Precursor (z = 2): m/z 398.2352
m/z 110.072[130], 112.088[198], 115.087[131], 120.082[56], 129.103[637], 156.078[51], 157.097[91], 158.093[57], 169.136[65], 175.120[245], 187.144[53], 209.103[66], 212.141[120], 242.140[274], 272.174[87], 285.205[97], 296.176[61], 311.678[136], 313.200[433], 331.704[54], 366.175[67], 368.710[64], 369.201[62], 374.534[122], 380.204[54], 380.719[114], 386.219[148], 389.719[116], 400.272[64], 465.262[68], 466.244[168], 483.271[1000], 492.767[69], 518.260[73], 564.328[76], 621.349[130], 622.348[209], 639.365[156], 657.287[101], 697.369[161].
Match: GVRPPGGR
Chance of being right: 98%
Mods: none
Molecular formula: C33H58N14O9
Calculated mass: 794.4511 Da
Error: +5.9 ppm
Explained intensity: 70%
Backbone bonds with an ion: 5 of 7
Source protein: Stage 0 sporulation protein A homolog (SAMN02745219_00660, A0A1M6CG43)
Measured neutral mass: 794.456 Da
Order not fixed by the main ion series: G1-V2, P5-G6
What each peak is: immonium R-NH3 (112.088), a2 (129.103), b2 (157.097), y1-NH3 (158.093), y1 (175.120), y5(2+) (242.140), a3 (285.205), b3-NH3 (296.176), y6-NH3(2+) (311.678), b3 (313.200), y4 (386.219), parent-NH3(2+) (389.719), y5-NH3 (466.244), y5 (483.271), b6 (564.328), b7 (621.349), y6-NH3 (622.348), y6 (639.365)

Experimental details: Taxon: Desulfofundulus sp. TPOSR. The study asks which enzymes a newly isolated thermophilic sulfate reducer uses to oxidise methanol, since its methyl transferase operon is incomplete. Cells were grown with sulfate and methanol, ethanol or lactate as electron donor, in medium with or without cobalt and vitamin B12, and whole-cell proteomes were compared by label-free quantification. Sample conditions: strain: TPOSR (DSM 110707); genome: GCF_011393055.1; material: cells; treatment: methanol (20 mM) as electron donor; time: mid-exponential phase. Enzyme: trypsin. Precursors were fragmented using HCD; instrument: Orbitrap Exploris 480.